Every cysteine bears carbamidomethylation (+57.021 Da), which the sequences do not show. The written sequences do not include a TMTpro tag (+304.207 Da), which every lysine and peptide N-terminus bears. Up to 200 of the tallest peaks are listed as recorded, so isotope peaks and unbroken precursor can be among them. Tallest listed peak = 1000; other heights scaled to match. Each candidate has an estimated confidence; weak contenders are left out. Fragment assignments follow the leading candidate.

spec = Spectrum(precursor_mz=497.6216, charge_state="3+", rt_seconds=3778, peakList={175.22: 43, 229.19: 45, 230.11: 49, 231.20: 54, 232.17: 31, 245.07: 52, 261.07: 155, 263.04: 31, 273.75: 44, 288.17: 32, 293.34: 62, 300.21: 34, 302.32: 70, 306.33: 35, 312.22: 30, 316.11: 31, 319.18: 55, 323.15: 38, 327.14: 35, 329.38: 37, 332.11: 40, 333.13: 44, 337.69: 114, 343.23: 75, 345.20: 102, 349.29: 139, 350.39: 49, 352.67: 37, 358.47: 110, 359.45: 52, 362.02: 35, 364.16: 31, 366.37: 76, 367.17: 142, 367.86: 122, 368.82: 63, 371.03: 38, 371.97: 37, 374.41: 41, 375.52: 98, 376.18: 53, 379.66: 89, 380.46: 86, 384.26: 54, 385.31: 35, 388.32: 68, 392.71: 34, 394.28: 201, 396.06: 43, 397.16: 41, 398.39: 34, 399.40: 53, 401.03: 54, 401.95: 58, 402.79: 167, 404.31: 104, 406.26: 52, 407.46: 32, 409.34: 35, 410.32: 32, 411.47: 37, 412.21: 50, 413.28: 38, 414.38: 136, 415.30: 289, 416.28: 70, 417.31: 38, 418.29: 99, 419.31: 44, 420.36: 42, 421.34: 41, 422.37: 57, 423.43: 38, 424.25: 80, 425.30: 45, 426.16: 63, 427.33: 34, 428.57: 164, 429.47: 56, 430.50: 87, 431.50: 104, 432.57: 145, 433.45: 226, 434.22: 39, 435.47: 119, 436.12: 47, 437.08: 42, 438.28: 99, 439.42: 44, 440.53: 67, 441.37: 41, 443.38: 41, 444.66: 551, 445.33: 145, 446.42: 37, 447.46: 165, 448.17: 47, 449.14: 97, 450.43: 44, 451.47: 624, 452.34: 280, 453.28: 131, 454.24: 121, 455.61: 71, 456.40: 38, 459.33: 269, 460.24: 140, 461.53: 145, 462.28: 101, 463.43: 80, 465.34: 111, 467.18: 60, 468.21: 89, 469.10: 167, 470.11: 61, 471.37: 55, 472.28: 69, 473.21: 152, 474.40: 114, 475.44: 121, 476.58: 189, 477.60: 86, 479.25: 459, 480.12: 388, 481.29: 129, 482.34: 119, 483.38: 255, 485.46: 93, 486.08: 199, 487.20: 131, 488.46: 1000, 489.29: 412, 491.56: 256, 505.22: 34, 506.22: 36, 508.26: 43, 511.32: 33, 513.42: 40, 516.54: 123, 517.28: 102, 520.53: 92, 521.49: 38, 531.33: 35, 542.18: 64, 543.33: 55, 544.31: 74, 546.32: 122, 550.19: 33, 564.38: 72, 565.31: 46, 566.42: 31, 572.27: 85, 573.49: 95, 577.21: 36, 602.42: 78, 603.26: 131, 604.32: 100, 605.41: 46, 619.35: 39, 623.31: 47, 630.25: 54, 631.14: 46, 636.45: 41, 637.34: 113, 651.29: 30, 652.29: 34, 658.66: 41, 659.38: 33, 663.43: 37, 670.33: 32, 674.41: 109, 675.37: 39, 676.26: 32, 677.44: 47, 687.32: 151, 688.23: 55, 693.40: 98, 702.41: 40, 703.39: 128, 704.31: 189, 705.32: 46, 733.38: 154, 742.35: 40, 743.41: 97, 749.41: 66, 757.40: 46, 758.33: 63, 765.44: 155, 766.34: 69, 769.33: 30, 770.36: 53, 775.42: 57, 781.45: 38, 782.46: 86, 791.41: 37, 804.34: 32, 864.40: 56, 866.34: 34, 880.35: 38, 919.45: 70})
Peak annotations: y2 (288.17), y3 (345.20), y4 (459.33), y5 (572.27), y6 (687.32), y7 (758.33), y7²⁺ (379.66), y8²⁺ (444.66), b1 (418.29), b4 (733.38), b5²⁺ (402.79), b6 (919.45), b6-H2O²⁺ (451.47), y6 iso1 (688.23)
Hits:
- LSVEADINGLR: probable
Matched intensity: 14%; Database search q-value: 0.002; Protein match: Keratin, type I cytoskeletal 17 (KRT17, Q04695); Protein positions: 181-191; Protein's organism: Homo sapiens; Neutral mass: 1489.843 Da

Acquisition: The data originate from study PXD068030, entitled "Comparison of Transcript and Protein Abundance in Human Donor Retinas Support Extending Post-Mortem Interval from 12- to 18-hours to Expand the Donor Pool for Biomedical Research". The sample analysed here came from Homo sapiens. Conditions of this sample: material: retina (macular punch inferior to fovea); mixed in multiplex: post-mortem interval 12 h and 18 h, 7 donors; fraction: high pH fraction 22% acetonitrile. Proteins were proteolysed with trypsin. For these measurements the instrument was Orbitrap Eclipse and fragmentation was done by CID. Expect fragment mass errors of up to 0.5 m/z.